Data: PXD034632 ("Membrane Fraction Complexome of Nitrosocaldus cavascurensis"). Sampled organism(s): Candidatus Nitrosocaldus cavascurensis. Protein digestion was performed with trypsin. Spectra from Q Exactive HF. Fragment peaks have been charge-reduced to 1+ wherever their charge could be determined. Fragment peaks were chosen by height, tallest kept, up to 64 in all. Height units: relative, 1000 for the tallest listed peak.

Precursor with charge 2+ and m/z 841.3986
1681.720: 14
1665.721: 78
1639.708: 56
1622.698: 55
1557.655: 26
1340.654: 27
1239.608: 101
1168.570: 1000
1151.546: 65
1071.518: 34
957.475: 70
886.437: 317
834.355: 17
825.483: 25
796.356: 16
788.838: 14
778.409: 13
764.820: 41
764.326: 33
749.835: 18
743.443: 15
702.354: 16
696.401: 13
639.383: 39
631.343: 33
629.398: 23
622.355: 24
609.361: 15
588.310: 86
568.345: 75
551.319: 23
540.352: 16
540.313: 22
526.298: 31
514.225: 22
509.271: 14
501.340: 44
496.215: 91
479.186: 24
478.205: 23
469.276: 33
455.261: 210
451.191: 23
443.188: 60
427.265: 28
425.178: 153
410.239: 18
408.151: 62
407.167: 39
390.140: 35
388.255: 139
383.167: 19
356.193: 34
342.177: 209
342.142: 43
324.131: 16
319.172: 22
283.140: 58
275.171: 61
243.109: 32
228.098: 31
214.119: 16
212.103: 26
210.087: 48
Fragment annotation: b_2-H2O at 210.087, int. PN at 212.103, b_2 at 228.098, int. APN at 283.140, y_3 at 319.172, b_3-H2O at 324.131, b_3 at 342.142, b_4-H2O at 425.178, b_4 at 443.188, b_5-H2O at 496.215, b_5 at 514.225, y_6 at 588.310, y_7 at 702.354, b_8 at 796.356, y_9 at 886.437, y_10 at 957.475, y_11 at 1071.518, y_12-NH3 at 1151.546, y_12 at 1168.570, y_13 at 1239.608, y_14 at 1340.654
Best match: [Acetyl]-ANNTAPNAPSNPATGSR
Confidence in the match: 0.85
PTMs: acetylation on the N-terminus
Backbone bonds with an ion: 10 of 16
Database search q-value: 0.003
Protein: Putative Surface associated S-layer protein (NCAV_0187, A0A2K5AP30)
Organism: Candidatus Nitrosocaldus
Observed mass: 1680.783 Da
Residues the ladder does not order: A1-N2, P9-S10, P12-T14, G15-R17